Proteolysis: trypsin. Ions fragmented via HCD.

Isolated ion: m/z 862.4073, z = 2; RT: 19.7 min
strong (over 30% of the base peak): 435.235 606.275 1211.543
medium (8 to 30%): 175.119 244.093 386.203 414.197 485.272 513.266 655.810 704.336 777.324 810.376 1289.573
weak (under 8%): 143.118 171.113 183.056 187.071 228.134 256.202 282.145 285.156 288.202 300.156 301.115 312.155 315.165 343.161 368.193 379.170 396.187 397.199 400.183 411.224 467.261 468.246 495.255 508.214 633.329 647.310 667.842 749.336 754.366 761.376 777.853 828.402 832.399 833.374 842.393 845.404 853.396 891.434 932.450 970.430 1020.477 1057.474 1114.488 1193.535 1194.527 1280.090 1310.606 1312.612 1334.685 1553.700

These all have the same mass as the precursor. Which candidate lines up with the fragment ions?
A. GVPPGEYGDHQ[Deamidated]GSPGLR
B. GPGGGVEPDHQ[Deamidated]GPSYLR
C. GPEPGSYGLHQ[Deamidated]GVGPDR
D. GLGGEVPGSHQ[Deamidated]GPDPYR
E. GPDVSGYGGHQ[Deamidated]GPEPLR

GLGGEVPGSHQ[Deamidated]GPDPYR (D).

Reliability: confident
Fragment annotation:
1211.543  y11
435.235  y3
606.275  y11^2
1289.573  b14
485.272  a6
704.336  y6
513.266  b6
175.119  y1
414.197  b5
655.810  y12^2
386.203  a5
244.093  GGE internal
396.187  b5-H2O
495.255  b6-H2O
833.374  y7
1114.488  y10
1310.606  y12
1020.477  b11
970.430  y8
853.396  precursor-H2O^2
343.161  GGEV internal
1194.527  y11-NH3
143.118  a2
1057.474  y9
891.434  b10
228.134  b3
171.113  b2
1193.535  y11-H2O
647.310  y5
754.366  b9
285.156  b4
508.214  PGSHQ[Deamidated] internal
1553.700  y15
187.071  GE internal
379.170  PGSH internal